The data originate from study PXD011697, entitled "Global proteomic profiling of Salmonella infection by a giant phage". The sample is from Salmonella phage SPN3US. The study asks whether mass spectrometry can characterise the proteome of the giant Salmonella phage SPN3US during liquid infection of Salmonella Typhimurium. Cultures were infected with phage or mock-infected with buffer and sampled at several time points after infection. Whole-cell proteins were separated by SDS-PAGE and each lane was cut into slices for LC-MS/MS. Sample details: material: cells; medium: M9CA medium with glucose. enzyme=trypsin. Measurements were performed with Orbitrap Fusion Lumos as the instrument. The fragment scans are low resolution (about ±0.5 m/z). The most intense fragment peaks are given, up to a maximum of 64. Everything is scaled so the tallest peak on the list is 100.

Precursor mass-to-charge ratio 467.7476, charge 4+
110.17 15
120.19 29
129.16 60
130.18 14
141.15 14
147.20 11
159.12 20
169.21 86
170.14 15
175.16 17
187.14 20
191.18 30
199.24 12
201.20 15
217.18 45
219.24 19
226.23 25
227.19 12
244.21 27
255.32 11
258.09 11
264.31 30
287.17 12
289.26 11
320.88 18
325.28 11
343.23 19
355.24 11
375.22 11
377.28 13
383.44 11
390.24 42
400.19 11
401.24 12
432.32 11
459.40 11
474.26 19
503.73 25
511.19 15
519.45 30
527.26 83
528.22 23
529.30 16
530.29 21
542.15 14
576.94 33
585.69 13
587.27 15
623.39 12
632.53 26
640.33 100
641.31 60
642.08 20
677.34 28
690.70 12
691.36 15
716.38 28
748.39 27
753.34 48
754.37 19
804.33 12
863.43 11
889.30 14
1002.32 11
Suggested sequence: LMDKVEN[Deamidated]GNIILHTNR, probability 0.85 or LMDKVENGN[Deamidated]IILHTNR, probability 0.10
PTMs: deamidation on N7; Elemental formula: C79H134N24O26S; Mass error: -0.5 ppm; Share of listed intensity explained: 39%; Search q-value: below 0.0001; Observed mass: 1866.961 Da
Ion assignments (best match):
110.17 15 immonium H
120.19 29 unassigned
129.16 60 unassigned
130.18 14 unassigned
141.15 14 unassigned
147.20 11 unassigned
159.12 20 unassigned
169.21 86 unassigned
170.14 15 unassigned
175.16 17 y(1)
187.14 20 unassigned
191.18 30 unassigned
199.24 12 unassigned
201.20 15 unassigned
217.18 45 a(2)
219.24 19 unassigned
226.23 25 unassigned
227.19 12 unassigned
244.21 27 unassigned
255.32 11 unassigned
258.09 11 unassigned
264.31 30 y(4)++
287.17 12 unassigned
289.26 11 y(2)
320.88 18 y(5)++
325.28 11 unassigned
343.23 19 unassigned
355.24 11 unassigned
375.22 11 unassigned
377.28 13 y(6)++
383.44 11 unassigned
390.24 42 y(3)
400.19 11 unassigned
401.24 12 unassigned
432.32 11 unassigned
459.40 11 unassigned
474.26 19 unassigned
503.73 25 unassigned
511.19 15 unassigned
519.45 30 y(9)++
527.26 83 y(4)
528.22 23 y(4) iso1
529.30 16 unassigned
530.29 21 unassigned
542.15 14 unassigned
576.94 33 y(10)++
585.69 13 unassigned
587.27 15 b(5)
623.39 12 unassigned
632.53 26 unassigned
640.33 100 y(5)
641.31 60 unassigned
642.08 20 unassigned
677.34 28 unassigned
690.70 12 unassigned
691.36 15 y(12)++
716.38 28 b(6)
748.39 27 unassigned
753.34 48 y(6)
754.37 19 y(6) iso1
804.33 12 unassigned
863.43 11 unassigned
889.30 14 unassigned
1002.32 11 unassigned